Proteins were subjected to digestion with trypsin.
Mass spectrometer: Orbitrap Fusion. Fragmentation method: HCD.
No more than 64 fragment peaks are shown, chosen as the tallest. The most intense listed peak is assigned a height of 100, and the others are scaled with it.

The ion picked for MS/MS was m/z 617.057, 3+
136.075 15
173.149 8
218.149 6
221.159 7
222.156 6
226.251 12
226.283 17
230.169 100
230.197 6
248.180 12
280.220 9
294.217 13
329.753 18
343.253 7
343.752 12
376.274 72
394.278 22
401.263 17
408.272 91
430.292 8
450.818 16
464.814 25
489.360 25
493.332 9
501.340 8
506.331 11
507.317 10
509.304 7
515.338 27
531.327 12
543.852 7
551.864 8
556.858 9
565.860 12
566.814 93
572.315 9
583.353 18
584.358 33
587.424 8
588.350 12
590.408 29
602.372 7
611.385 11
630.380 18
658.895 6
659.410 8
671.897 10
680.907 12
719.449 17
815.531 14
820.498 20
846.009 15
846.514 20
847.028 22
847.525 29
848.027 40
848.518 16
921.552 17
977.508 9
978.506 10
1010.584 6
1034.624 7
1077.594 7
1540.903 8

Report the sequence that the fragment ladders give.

Since the precursor at m/z 617.057 has charge 3+, its neutral mass is 1848.149 Da.

y ladder (C-terminus first), start = water + proton (19.018):
y1 376.274: +357.256 = K(+229.16)
y2 489.360: +113.086 = L/I
y3 590.408: +101.048 = T
y4 719.449: +129.041 = E
y5 820.498: +101.049 = T
y6 921.552: +101.054 = T
y7 1034.624: +113.072 = L/I
MH+ minus the last y ion: 814.53 = a gap, left open

Start at 1.007 (a proton) and follow the b series from the N-terminus:
b1 587.424: +586.417 = K(+229.16) with the terminal +229.16
b3 815.531: +228.107 = a gap that may be D + L/I, or E + V, or M + P (this step gives no order)

What the steps support is [+229.1629]-K[+229.1629]{228.107}LTTETLK[+229.1629]; they leave the rest open. Mass does not tell L from I, so L stands for either.

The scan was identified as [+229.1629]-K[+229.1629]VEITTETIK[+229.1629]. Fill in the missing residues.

The gap of 228.107 is VE, calculated 228.111.
The whole peptide comes to 1848.154 Da, against 1848.149 measured.

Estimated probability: 99%
Peak assignments:
cleaved tag	230.169
b1^2+	294.217
b2^2+	343.752
y1	376.274
b3^2+	408.272
b4^2+	464.814
y2	489.360
b5-18^2+	506.331
y7-17^2+	509.304
b5^2+	515.338
b6-18^2+	556.858
b6^2+	565.860
b1	587.424
y3	590.408
precursor-17^3+	611.385
b7^2+	630.380
b8-18^2+	671.897
b8^2+	680.907
y4	719.449
b3	815.531
y5	820.498
y6	921.552
y7	1034.624